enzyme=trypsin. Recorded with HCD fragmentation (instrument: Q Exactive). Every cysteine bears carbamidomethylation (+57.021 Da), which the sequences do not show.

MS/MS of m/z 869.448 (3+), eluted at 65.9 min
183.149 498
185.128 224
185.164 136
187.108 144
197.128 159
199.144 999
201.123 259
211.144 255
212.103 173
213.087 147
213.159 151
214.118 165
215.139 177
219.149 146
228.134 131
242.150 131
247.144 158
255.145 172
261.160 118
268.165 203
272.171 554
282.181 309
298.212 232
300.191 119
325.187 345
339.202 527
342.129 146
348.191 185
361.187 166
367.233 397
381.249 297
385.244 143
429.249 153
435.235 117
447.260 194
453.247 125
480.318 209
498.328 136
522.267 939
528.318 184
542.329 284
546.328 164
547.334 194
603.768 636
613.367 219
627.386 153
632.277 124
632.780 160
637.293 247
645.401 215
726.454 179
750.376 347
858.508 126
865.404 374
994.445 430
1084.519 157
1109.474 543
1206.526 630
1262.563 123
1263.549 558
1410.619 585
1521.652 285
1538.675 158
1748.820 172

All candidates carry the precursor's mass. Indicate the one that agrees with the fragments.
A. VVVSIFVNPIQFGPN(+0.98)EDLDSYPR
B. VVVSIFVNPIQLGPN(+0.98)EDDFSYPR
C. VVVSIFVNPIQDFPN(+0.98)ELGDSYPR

VVVSIFVNPIQFGPN(+0.98)EDLDSYPR, listed as A. Matched fragment ions of the b and y series: 21 for A, 12 for B and 13 for C.

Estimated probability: 99%
Identified fragments: PI-CO internal (183.149), VS internal (187.108), b2 (199.144), SI internal (201.123), PI internal (211.144), NP internal (212.103), PN(+0.98) internal (213.087), VN internal (214.118), FV-CO internal (219.149), IQ internal (242.150), FV internal (247.144), y2-NH3 (255.145), IF internal (261.160), y2 (272.171), VSI-H2O internal (282.181), b3 (298.212), VSI internal (300.191), NPI internal (325.187), PIQ internal (339.202), PN(+0.98)E internal (342.129), SIF internal (348.191), FVN internal (361.187), b4-H2O (367.233), b4 (385.244), y3 (435.235), VSIF internal (447.260), NPIQ internal (453.247), b5-H2O (480.318), b5 (498.328), y4 (522.267), y10^2+ (603.768), b6-H2O (627.386), y11^2+ (632.277), y11^2+ 13C (632.780), y5 (637.293), b6 (645.401), b7-H2O (726.454), y6 (750.376), b8 (858.508), y7 (865.404), y8 (994.445), y9 (1109.474), y10 (1206.526), y11 (1263.549), y12 (1410.619), y13-NH3 (1521.652), y13 (1538.675), y15 (1748.820)